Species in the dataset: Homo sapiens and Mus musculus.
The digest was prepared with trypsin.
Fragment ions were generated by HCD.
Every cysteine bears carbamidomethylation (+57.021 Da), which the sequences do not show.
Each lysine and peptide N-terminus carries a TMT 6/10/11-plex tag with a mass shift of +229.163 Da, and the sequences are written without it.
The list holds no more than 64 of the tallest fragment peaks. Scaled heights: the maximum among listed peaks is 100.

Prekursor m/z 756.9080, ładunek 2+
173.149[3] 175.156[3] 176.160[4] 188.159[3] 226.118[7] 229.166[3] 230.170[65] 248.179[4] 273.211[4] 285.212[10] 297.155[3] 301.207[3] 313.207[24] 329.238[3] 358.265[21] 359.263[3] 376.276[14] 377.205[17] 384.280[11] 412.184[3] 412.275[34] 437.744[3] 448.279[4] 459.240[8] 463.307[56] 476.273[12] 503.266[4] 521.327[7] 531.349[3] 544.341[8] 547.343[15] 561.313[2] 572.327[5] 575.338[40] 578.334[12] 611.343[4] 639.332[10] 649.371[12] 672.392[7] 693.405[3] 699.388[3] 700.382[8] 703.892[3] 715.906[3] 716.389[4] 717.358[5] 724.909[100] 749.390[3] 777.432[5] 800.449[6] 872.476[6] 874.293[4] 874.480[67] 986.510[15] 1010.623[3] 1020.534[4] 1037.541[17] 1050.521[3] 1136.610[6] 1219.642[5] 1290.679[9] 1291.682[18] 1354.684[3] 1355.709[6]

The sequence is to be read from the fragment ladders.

Precursor record: m/z 756.9080 | charge 2+ | neutral mass 1511.801 Da.

y series read C-terminus first; origin at water plus a proton (19.018):
y1 376.276: +357.258 = K(+229.16)
y2 463.307: +87.031 = S
y3 578.334: +115.027 = D
y4 649.371: +71.037 = A
y5 777.432: +128.061 = Q
y6 874.480: +97.048 = P
y7 1037.541: +163.061 = Y
y8 1136.610: +99.069 = V
The last y ion falls 376.20 short of MH+, which corresponds to M(+15.99) with the terminal +229.16

Beginning at a proton (1.007), read the b ions from the N-terminus:
b1 377.205: +376.198 = M(+15.99) with the terminal +229.16
b2 476.273: +99.068 = V
b3 639.332: +163.059 = Y
b(n) 1050.521: +411.189 = an open gap
MH+ - H2O - last b ion: 444.28 = perhaps K(+229.16) + S (order unknown)

Result: M(ox)VYPQADSK, 1511.806 Da (calculated).

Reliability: firm, 99%
Assignments: 376.276 is y1, 463.307 is y2, 578.334 is y3, 649.371 is y4, 777.432 is y5, 874.480 is y6, 437.744 is y6++, 1037.541 is y7, 1136.610 is y8, 377.205 is b1, 476.273 is b2, 639.332 is b3, 1050.521 is b7, 358.265 is y1-H2O, 561.313 is y3-NH3, 412.275 is b2-CH4SO, 575.338 is b3-CH4SO, 672.392 is b4-CH4SO, 800.449 is b5-CH4SO, 986.510 is b7-CH4SO, 448.279 is a2, 611.343 is a3, 724.909 is precursor-CH4SO++, 297.155 is int. PQA, 412.184 is int. PQAD, 230.170 is whole tag